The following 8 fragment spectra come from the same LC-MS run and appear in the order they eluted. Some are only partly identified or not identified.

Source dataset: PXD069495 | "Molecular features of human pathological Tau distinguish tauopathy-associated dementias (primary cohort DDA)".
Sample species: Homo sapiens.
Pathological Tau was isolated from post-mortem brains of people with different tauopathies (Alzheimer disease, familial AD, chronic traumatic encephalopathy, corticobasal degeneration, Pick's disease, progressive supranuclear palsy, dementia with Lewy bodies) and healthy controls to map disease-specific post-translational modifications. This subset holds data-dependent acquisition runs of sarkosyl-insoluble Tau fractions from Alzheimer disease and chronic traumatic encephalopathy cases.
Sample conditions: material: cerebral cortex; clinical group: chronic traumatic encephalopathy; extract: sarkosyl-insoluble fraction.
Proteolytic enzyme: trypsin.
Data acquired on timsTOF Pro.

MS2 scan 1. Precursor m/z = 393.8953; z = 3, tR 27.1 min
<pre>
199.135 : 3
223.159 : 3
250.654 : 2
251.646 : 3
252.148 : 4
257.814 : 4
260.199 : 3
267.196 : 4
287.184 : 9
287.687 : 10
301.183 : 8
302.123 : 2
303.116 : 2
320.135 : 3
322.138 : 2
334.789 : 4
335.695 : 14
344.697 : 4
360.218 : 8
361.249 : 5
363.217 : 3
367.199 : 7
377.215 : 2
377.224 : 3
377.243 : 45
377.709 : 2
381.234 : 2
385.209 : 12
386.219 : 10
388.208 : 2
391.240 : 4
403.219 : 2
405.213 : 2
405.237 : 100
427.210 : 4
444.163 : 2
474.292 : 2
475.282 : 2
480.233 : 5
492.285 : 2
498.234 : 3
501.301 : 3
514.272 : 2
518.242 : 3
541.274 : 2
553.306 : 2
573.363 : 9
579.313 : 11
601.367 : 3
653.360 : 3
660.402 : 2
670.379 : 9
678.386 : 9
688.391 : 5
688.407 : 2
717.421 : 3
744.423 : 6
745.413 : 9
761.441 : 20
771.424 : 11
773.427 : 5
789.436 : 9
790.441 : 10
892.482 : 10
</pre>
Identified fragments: 601.37 y5+; 301.18 y5++; 688.39 y6+; 344.70 y6++; 492.29 b4+; 579.31 b5+; 678.39 b6+; 670.38 y6-H2O+; 335.70 y6-H2O++; 388.21 b7-NH3++
Plausible peptides:
  SKIYSVNLQK (confidence 60%)
  something else (confidence 40%)
Measured neutral mass: 1178.664 Da

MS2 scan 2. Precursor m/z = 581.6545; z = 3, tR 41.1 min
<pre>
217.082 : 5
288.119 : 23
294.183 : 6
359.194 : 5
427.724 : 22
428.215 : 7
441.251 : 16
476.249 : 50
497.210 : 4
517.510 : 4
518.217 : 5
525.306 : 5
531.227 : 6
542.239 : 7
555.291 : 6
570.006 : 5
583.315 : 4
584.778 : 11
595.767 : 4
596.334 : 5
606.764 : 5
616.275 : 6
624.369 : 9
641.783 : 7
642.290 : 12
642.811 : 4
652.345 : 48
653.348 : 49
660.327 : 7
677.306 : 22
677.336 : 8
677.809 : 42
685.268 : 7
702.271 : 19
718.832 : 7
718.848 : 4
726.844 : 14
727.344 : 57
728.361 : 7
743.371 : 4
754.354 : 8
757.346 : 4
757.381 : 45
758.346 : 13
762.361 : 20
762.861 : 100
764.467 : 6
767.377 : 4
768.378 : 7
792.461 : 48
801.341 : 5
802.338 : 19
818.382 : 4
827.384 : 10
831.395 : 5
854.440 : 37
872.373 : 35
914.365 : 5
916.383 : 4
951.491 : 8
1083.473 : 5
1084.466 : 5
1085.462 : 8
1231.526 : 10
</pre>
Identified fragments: 660.33 y6+; 757.38 y7+; 854.44 y8+; 427.72 y8++; 951.49 y9+; 476.25 y9++; 525.31 b5+; 596.33 b6+; 792.46 b8+; 764.47 a8+; 294.18 int(PVP)
Plausible peptides:
  LGEKPAPVPPPGEDALR (confidence 90%)
Theoretical neutral mass: 1741.9363 Da; Measured neutral mass: 1741.942 Da; Order taken from the database: L1-P5, P7-V8, G12-R17

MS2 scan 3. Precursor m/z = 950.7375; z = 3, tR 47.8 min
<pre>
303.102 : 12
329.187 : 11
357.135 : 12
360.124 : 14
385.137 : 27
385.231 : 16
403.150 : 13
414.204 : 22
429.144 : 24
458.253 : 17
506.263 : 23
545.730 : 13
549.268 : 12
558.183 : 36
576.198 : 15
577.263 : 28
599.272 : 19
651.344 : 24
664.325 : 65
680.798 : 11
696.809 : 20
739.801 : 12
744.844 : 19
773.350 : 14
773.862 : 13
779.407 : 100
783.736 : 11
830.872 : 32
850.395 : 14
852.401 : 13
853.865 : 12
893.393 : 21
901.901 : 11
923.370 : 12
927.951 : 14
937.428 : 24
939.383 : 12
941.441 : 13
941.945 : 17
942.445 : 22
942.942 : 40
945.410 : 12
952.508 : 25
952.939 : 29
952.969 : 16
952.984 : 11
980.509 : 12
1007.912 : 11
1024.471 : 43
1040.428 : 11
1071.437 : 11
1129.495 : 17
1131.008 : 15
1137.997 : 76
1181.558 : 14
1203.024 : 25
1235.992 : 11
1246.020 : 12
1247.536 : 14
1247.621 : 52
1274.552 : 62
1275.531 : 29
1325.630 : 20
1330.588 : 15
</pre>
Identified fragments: 506.26 y5+; 664.33 y7+; 850.40 y8+; 937.43 y9+; 1024.47 y10+; 1138.00 y22++; 1246.02 y24++; 1274.55 y25++; 303.10 b2+; 360.12 b3+; 576.20 b5+; 1129.50 y22-NH3++; 1330.59 y26-NH3++; 429.14 b4-H2O+; 558.18 b5-H2O+; 1235.99 b24-H2O++
Plausible peptides:
  (ac)-MEGSEPVAAHQGEEASC(pam)SSWGTGSTNK (confidence 90%)
Theoretical neutral mass: 2849.1869 Da; Measured neutral mass: 2849.191 Da; Order taken from the database: M1-E2, S4-E5, P6-C17, G21-T22, G23-K27

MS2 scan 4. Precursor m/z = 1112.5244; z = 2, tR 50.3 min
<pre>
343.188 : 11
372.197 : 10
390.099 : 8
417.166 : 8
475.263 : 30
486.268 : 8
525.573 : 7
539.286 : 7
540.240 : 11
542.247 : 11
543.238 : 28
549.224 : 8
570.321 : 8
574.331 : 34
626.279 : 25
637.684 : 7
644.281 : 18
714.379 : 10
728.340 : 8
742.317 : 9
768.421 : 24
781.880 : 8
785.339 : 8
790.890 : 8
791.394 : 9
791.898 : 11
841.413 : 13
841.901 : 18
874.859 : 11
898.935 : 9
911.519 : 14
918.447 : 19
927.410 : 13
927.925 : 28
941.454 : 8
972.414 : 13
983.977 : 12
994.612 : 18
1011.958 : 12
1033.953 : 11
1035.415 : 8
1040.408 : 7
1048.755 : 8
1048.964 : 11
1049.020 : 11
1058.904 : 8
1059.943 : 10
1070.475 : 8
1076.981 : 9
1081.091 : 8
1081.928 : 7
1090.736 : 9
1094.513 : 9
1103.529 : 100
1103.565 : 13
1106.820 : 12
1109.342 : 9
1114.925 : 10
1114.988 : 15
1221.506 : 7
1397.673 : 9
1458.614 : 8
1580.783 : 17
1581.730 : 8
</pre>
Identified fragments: 475.26 y4+; 574.33 y5+; 768.42 y7+; 1580.78 y15+; 790.89 y15++; 841.41 y16++; 898.94 y17++; 983.98 y19++; 543.24 b6+; 644.28 b7+; 941.45 b10+; 781.88 y15-H2O++; 918.45 y18-H2O++; 626.28 b7-H2O+; 1103.53 precursor-H2O++; 542.25 int(PSLED); 791.39 y15++ isotope; 791.90 y15++ 2nd isotope
Plausible peptides:
  EAGIGDTPSLEDEAAGHVTQAR (confidence 90%)
Theoretical neutral mass: 2223.0404 Da; Measured neutral mass: 2223.034 Da; Order taken from the database: E1-G3, I4-G5, P8-L10, E11-A15, G16-H17, T19-R22

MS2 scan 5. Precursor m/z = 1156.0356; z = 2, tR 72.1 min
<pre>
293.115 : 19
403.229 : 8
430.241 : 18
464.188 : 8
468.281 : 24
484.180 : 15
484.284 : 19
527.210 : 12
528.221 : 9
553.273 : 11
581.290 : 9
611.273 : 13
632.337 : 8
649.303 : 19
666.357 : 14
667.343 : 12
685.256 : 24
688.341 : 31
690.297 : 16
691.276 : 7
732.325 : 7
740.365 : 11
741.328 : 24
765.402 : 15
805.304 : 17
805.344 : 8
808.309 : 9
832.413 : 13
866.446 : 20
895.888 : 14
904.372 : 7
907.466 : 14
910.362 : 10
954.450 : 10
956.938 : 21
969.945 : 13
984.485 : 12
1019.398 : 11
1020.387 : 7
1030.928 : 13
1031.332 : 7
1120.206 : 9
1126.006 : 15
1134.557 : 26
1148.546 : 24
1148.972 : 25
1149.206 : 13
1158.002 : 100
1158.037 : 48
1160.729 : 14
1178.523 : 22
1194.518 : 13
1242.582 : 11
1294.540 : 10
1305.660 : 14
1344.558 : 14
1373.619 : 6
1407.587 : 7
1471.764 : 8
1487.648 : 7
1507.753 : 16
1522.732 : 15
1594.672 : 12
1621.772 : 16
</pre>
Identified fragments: 666.36 y5+; 765.40 y6+; 866.45 y7+; 527.21 b4+; 805.30 b6+; 904.37 b7+; 1019.40 b8+
Plausible peptides:
  YAYEYDVDGQLQTVYLNEK (confidence 90%)
Theoretical neutral mass: 2310.0692 Da; Measured neutral mass: 2310.057 Da; Order taken from the database: Y1-E4, Y5-D6, G9-Q12, Y15-K19

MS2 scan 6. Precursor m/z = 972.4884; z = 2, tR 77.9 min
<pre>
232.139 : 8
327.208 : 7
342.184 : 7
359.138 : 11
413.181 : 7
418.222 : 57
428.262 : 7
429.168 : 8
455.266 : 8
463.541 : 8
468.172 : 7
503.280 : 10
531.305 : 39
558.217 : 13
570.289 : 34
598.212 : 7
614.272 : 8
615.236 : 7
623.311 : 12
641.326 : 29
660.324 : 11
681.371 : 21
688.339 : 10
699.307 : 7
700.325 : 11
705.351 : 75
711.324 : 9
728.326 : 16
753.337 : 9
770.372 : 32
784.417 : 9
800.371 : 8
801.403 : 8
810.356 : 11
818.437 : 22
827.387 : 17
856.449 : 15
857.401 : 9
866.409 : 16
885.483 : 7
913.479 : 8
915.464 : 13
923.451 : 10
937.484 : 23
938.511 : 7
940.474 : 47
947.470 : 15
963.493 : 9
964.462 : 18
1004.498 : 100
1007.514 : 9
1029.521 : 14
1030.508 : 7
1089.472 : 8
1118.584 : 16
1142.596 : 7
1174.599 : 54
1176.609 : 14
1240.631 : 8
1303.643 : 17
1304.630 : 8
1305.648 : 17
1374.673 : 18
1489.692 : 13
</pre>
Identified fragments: 232.14 y2+; 418.22 y3+; 531.31 y4+; 705.35 y5+; 818.44 y6+; 947.47 y7+; 1004.50 y8+; 1174.60 y10+; 1303.64 y11+; 1374.67 y12+; 1489.69 y13+; 866.41 y15++; 327.21 b3+; 455.27 b4+; 570.29 b5+; 641.33 b6+; 770.37 b7+; 827.39 b8+; 940.47 b9+; 801.40 y6-NH3+; 800.37 y14-H2O++; 857.40 y15-H2O++; 623.31 b6-H2O+; 753.34 b7-NH3+; 810.36 b8-NH3+; 923.45 b9-NH3+; 963.49 precursor-H2O++
Plausible peptides:
  LVNQDAEGIGEIC(pam)LWGR (confidence 99%)
Theoretical neutral mass: 1942.9571 Da; Measured neutral mass: 1942.962 Da; Order taken from the database: L1-V2, G16-R17

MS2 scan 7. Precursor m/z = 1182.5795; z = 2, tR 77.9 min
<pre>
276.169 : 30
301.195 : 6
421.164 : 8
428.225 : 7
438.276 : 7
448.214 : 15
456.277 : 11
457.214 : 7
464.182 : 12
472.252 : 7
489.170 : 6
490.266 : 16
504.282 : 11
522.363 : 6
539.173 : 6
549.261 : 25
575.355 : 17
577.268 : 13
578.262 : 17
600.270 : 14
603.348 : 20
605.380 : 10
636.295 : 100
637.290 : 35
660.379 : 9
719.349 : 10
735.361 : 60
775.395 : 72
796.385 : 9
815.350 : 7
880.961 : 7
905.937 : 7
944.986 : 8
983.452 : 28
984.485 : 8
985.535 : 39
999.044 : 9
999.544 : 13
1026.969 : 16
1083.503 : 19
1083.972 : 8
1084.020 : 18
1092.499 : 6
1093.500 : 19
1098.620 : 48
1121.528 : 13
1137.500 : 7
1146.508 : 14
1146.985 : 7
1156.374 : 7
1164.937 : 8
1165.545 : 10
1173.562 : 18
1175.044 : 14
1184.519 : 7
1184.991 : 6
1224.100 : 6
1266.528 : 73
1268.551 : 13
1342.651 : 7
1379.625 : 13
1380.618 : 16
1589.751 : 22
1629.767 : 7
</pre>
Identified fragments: 276.17 y2+; 448.21 y4+; 549.26 y5+; 636.30 y6+; 735.36 y7+; 1092.50 y10+; 1266.53 y11+; 1379.63 y12+; 1589.75 y14+; 983.45 y18++; 1026.97 y19++; 1083.50 y20++; 456.28 b5+; 603.35 b6+; 660.38 b7+; 775.40 b8+; 985.54 b10+; 1098.62 b11+; 1629.77 b15+; 438.28 b5-H2O+; 575.36 a6+; 1173.56 precursor-H2O++; 1380.62 y12+ isotope
Plausible peptides:
  VVISGFGDPLIC(pam)DNQVSTGDTR (confidence 99%)
Theoretical neutral mass: 2363.1427 Da; Measured neutral mass: 2363.144 Da; Order taken from the database: P9-L10, D13-Q15, G19-D20, T21-R22

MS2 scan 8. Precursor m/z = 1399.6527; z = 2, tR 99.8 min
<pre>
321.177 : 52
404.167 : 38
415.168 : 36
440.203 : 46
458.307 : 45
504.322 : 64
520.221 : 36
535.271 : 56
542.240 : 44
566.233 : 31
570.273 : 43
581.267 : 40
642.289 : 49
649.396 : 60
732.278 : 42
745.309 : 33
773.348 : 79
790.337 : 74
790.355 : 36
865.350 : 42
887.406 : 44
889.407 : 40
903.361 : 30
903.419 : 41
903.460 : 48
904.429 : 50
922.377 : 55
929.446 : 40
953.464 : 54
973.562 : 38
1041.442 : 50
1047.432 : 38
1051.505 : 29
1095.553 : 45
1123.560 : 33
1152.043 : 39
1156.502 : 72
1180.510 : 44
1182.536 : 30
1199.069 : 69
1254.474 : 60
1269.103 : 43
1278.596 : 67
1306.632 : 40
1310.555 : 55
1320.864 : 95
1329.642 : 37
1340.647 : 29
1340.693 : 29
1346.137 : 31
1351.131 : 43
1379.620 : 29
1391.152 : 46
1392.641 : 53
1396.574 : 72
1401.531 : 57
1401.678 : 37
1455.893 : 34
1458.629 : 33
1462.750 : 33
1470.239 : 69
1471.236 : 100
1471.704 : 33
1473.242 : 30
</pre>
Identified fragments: 321.18 y3+; 535.27 y5+; 1458.63 y12+; 790.34 b8+; 903.42 b9+; 1340.69 b13+; 1269.10 y23-NH3++; 570.27 b6-H2O+; 1095.55 b11-H2O+; 1391.15 precursor-NH3++
Plausible peptides:
  LMSANASDLPLNIEC(pam)FMNDLDVSSK (confidence 60%)
  something else (confidence 40%)
Measured neutral mass: 2797.291 Da